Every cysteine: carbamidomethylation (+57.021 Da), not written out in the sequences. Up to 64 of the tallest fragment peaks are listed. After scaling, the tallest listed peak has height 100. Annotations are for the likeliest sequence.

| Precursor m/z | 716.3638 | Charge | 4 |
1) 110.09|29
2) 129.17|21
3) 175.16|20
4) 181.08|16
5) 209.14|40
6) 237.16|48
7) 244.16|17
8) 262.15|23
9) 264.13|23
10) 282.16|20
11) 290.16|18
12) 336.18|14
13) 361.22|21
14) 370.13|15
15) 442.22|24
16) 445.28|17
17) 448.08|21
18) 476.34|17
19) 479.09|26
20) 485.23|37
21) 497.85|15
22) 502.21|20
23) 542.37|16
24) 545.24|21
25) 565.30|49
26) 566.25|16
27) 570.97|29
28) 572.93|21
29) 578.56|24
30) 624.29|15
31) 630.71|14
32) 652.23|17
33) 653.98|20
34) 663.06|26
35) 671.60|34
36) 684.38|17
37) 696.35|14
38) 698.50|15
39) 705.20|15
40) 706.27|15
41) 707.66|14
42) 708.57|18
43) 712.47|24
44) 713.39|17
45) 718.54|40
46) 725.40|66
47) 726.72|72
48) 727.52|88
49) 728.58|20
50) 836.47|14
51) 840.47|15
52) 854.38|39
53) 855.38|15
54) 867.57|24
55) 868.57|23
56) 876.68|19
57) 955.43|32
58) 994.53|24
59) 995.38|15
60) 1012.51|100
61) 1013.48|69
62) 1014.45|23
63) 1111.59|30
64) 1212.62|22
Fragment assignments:
  175.16 y1 +R
  262.15 y2 +S
  361.22 y3 +V
  565.30 y5 +GF
  725.40 y6 +C
  854.38 y7 +E
  955.43 y8 +T
  1012.51 y9 +G
  1111.59 y10 +V
  1212.62 y11 +T
  237.16 b2 +HV
  445.28 b4 +AH
  502.21 b5 +G
  712.47 b7 +PL
  840.47 b8 +K
  542.37 b11++ +SGV
  570.97 b12++ +G
  663.06 b14++ +PS
  726.72 b15++ +Q
  485.23 b15+++
  876.68 b18++ +PTT
  244.16 y2-H2O
  290.16 b3-H2O
  653.98 b14-H2O++
  867.57 b18-H2O++
  209.14 a2
  684.38 a7
  110.09 H immonium
  566.25 y5 M+1
  855.38 y7 M+1
  1013.48 y9 M+1
Peptide call: HVAHGPLKSGVGPSQPTTVGTECGFVSR (almost certain, 99%)
Mods: only the fixed ones | Matched intensity: 58% | Backbone bonds with an ion: 19 of 27 | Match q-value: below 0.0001 | Protein match: Microtubule-associated protein (Map4, A0A0G2JFH2) | Protein positions: 163-190 | Species: Mus musculus | Observed mass: 2861.426 Da

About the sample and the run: Material from Mus musculus was analysed. Protein digestion was performed with trypsin. The fragment scans are low resolution (about ±0.5 m/z).